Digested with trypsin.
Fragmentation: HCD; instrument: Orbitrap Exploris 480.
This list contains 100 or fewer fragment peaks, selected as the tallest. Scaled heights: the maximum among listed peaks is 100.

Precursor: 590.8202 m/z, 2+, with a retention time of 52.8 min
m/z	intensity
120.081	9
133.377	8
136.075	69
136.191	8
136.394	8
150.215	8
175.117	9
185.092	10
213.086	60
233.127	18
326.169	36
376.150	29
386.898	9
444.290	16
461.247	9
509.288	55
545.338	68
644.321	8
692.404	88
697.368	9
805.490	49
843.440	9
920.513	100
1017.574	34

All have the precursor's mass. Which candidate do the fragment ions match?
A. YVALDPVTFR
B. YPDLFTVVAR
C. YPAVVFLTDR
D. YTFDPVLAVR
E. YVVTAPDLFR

YPDLFTVVAR (B).

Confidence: 0.99
Fragment annotation: 120.08 is imm. F | 136.08 is imm. Y | 175.12 is y1+ | 185.09 is int PD-CO | 213.09 is int PD | 233.13 is a2+ | 326.17 is int PDL | 376.15 is b3+ | 444.29 is y4+ | 509.29 is y9++ | 545.34 is y5+ | 692.40 is y6+ | 805.49 is y7+ | 920.51 is y8+ | 1017.57 is y9+